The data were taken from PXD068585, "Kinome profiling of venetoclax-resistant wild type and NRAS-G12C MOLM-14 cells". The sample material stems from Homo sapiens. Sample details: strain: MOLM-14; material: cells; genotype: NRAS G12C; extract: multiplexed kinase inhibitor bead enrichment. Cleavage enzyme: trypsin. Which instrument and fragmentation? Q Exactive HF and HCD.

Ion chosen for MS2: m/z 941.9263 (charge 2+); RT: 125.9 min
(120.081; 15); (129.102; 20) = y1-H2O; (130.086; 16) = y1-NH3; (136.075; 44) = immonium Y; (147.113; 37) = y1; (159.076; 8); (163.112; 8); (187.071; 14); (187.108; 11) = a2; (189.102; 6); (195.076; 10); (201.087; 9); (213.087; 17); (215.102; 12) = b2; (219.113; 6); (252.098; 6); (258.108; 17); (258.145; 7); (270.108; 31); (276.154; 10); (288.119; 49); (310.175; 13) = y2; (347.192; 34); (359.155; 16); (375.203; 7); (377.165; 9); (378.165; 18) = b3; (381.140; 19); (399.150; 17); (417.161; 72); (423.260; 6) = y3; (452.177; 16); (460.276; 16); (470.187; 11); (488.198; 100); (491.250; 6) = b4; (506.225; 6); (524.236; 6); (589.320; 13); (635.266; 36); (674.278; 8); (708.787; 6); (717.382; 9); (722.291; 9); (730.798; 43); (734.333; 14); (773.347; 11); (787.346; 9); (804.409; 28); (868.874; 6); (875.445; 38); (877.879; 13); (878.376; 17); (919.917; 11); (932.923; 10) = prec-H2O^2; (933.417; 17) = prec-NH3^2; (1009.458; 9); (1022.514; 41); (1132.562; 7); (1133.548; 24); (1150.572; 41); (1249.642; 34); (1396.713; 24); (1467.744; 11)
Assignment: DVYIVQDLMETDLYK plus a calcium ion in place of two protons (+37.947 Da), site not determined
Probability: 40%